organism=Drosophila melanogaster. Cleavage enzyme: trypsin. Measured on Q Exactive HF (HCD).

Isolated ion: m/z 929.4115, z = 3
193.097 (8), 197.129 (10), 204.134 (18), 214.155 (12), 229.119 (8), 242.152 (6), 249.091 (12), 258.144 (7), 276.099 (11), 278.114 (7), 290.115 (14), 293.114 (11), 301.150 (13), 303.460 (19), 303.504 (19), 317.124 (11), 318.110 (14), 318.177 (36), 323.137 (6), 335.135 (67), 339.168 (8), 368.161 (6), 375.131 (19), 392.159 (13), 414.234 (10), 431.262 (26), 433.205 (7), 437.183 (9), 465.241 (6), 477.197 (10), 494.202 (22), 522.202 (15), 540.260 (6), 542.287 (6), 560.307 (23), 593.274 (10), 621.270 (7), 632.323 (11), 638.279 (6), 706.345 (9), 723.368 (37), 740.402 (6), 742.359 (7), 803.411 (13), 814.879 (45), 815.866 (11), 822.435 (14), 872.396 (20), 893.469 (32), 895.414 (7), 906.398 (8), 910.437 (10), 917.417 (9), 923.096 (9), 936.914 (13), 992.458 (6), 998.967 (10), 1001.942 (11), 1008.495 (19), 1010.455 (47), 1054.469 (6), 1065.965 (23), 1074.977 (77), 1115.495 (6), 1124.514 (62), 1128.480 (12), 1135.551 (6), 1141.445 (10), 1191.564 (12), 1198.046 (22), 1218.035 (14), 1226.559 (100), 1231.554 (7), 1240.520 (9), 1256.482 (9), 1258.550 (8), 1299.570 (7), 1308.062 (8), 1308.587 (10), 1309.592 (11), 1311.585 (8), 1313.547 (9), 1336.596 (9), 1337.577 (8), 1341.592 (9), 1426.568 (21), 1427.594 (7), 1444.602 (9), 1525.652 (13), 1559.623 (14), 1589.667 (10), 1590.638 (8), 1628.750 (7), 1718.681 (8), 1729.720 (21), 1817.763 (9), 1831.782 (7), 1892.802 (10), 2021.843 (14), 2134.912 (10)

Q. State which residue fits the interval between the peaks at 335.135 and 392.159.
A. The gap is 57.024, which matches glycine (G), residue mass 57.021.

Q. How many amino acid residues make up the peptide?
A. A total of 24 residues.

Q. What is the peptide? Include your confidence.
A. NGYGFVEFEDYRDADDAVYELNGK
Match probability: 99%

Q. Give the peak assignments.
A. 204.134: y2; 229.119: internal-VE; 278.114: internal-GYG; 293.114: internal-YE; 301.150: y3-NH3; 317.124: b3-H2O; 318.110: b3-NH3; 318.177: y3; 335.135: b3; 368.161: internal-YGF; 375.131: b4-NH3; 392.159: b4; 414.234: y4-NH3; 431.262: y4; 433.205: internal-GFVE; 522.202: b5-NH3; 542.287: y5-H2O; 560.307: y5; 621.270: b6-NH3; 706.345: y6-NH3; 723.368: y6; 814.879: y14 2+; 822.435: y7; 872.396: y15 2+; 893.469: y8; 936.914: y16 2+; 1001.942: y17-NH3 2+; 1008.495: y9; 1010.455: y17 2+; 1065.965: y18-H2O 2+; 1074.977: y18 2+; 1115.495: y19-H2O 2+; 1124.514: y19 2+; 1141.445: b10-NH3; 1198.046: y20 2+; 1218.035: y21-NH3 2+; 1226.559: y21 2+; 1299.570: y22-NH3 2+; 1308.062: y22 2+; 1309.592: y12; 1336.596: y23 2+; 1628.750: y14